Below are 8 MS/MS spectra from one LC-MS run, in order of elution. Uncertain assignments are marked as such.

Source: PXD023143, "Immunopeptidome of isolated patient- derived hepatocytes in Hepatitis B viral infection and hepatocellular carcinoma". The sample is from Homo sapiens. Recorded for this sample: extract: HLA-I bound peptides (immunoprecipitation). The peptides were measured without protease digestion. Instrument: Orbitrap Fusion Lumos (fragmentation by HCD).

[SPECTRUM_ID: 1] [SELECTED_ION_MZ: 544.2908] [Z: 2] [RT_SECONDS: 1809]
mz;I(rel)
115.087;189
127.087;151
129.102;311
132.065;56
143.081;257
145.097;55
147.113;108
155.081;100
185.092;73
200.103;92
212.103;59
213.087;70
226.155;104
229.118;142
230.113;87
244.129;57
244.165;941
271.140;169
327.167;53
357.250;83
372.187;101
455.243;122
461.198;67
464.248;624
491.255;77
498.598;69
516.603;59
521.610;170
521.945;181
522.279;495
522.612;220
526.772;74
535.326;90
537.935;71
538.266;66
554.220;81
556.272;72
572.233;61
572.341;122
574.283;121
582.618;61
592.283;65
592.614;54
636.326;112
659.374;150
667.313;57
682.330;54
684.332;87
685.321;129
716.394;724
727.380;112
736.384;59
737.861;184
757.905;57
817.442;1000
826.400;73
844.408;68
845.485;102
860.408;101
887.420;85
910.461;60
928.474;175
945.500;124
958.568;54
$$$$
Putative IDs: no confident match

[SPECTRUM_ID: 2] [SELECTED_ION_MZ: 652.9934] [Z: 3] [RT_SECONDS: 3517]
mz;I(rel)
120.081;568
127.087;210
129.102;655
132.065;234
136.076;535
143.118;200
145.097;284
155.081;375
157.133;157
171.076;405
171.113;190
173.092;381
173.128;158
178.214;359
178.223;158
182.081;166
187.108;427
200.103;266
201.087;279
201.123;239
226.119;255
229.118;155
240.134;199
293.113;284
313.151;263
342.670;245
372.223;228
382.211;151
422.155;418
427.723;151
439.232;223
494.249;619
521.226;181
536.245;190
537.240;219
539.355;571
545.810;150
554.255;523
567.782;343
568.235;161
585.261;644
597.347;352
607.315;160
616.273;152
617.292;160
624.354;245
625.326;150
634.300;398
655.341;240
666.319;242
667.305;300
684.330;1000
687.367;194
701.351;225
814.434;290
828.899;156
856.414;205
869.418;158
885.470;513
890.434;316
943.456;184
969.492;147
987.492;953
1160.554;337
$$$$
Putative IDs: no reliable match

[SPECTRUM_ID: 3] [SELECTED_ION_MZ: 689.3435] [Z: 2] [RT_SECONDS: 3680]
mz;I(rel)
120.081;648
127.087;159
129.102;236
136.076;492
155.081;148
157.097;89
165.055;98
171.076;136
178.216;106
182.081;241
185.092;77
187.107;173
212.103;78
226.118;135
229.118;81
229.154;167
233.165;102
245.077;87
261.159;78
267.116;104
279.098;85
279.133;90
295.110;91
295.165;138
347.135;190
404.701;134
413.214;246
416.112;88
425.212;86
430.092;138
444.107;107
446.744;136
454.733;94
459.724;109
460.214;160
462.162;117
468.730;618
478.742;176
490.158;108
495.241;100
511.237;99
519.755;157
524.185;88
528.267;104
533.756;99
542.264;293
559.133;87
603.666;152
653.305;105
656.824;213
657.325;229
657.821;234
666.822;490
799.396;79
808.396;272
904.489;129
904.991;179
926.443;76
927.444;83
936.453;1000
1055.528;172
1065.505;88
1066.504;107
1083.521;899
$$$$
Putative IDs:
* SPIHSTGQQFIY [0.90]
Modifications: none
Matched intensity: 49%
Explained peaks:
imm. F	120.081
imm. Y	136.076
a2	157.097
y1	182.081
b2	185.092
internal FI-CO	233.165
internal FI	261.159
y2	295.165
b8(2+)	404.701
b9-H2O(2+)	459.724
b9-NH3(2+)	460.214
b9(2+)	468.730
b10-NH3(2+)	533.756
b10(2+)	542.264
b8	808.396
b9	936.453
a10	1055.528
b10-H2O	1065.505
b10-NH3	1066.504
b10	1083.521

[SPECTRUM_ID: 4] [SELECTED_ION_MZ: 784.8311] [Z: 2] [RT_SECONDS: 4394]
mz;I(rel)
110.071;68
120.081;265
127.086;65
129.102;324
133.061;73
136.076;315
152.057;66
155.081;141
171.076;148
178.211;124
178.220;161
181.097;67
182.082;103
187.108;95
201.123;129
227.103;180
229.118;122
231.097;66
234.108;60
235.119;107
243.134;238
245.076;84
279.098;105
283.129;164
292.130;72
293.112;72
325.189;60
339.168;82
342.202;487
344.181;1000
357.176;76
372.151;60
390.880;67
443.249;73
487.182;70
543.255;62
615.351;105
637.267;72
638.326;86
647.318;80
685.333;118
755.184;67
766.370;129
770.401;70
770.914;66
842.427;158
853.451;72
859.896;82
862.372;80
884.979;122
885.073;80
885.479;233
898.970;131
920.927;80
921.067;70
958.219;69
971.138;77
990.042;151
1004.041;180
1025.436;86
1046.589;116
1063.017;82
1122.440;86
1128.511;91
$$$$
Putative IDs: not identified

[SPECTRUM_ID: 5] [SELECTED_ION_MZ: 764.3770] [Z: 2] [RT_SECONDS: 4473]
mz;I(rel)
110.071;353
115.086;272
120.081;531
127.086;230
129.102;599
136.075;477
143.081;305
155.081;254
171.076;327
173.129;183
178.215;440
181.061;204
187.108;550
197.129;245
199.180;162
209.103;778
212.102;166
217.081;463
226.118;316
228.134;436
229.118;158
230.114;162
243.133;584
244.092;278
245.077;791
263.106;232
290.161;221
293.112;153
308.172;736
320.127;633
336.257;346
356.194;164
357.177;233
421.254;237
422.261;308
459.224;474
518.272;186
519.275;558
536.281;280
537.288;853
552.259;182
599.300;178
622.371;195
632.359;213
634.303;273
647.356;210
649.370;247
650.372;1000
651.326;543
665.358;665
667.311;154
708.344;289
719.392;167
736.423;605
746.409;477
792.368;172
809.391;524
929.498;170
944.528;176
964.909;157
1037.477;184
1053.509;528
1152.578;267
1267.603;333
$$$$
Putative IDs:
* AASGNLGHTPFVDEL [0.95]
Modifications: none
Matched intensity: 26%
Explained peaks:
imm. H	110.071
a2	115.086
imm. F	120.081
b2	143.081
b3-H2O	212.102
b3	230.114
y2-H2O	243.133
internal LGH	308.172
internal PFVD	459.224
b13(2+)	634.303
b8	708.344
b9-NH3	792.368
b9	809.391
b11	1053.509
b12	1152.578
b13	1267.603

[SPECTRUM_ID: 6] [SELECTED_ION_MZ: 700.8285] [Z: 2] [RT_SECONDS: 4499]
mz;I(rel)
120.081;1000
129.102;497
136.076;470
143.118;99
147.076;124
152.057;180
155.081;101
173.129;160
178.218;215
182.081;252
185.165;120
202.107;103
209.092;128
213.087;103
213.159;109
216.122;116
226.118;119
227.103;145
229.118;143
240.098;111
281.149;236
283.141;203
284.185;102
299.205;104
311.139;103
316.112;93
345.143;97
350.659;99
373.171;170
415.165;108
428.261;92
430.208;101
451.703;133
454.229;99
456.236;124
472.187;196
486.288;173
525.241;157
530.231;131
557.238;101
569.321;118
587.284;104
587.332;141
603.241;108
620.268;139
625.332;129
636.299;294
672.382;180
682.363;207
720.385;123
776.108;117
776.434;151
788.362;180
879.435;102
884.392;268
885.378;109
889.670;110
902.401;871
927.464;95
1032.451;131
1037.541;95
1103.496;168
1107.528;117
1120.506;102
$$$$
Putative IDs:
* QPYSGSPANFAVY [0.98]
Modifications: none
Matched intensity: 40%
Explained peaks:
imm. F	120.081
imm. Y	136.076
y1	182.081
b2-NH3	209.092
b2	226.118
y2	281.149
internal PAN	283.141
internal PANF	430.208
b6-NH3	603.241
b6	620.268
b8	788.362
b9-H2O	884.392
b9-NH3	885.378
b9	902.401
b10-NH3	1032.451
b11	1120.506

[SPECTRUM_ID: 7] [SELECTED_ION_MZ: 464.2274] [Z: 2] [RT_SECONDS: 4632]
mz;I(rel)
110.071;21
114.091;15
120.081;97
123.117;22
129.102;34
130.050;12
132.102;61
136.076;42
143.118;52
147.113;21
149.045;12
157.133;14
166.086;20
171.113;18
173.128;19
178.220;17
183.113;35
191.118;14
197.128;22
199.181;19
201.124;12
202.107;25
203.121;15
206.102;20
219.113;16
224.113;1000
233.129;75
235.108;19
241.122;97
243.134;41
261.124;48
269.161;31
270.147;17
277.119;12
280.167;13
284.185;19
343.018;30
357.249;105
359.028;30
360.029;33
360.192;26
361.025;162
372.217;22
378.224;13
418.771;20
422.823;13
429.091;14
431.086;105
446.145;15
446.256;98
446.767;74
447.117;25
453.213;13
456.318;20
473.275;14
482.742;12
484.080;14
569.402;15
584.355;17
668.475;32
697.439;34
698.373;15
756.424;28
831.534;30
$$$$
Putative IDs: unidentified

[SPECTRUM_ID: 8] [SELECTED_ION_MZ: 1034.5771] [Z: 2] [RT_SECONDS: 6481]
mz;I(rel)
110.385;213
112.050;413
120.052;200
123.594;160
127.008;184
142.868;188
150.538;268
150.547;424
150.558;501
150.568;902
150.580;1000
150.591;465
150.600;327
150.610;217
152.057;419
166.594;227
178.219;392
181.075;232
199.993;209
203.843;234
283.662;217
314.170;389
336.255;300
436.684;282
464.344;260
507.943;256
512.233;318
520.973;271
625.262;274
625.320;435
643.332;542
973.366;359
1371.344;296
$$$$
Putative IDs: no peptide assigned